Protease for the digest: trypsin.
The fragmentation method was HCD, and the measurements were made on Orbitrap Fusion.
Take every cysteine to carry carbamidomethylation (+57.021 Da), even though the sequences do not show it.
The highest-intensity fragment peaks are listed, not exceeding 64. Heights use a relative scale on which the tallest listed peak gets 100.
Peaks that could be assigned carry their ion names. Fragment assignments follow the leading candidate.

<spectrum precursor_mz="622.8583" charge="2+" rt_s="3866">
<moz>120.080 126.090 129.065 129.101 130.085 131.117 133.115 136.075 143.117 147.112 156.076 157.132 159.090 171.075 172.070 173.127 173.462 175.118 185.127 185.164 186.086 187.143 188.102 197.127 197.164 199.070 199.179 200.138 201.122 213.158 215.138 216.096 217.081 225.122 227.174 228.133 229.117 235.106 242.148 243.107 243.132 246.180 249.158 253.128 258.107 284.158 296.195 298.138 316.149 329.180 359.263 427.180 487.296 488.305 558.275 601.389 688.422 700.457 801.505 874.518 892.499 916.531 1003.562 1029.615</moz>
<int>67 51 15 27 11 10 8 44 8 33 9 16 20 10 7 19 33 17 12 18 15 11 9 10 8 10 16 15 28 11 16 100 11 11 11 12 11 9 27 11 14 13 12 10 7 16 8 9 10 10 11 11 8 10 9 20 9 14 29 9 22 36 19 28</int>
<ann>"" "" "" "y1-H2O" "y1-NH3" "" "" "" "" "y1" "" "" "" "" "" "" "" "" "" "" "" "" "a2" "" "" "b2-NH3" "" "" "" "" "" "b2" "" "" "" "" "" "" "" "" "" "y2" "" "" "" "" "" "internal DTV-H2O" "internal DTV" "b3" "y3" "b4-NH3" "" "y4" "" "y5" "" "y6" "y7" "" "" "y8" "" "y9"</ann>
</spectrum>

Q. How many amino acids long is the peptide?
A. The peptide has 11 residues.

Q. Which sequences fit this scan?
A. TNLDTVLEIVK
Match probability: 0.99

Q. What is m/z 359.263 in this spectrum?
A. Assignment for m/z 359.263: y3, i.e. the last 3 residues (IVK), charge 1+.

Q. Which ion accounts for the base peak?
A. m/z 216.096 is due to b2, that is, the first 2 residues (TN), charge 1+.

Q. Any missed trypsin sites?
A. No site was missed.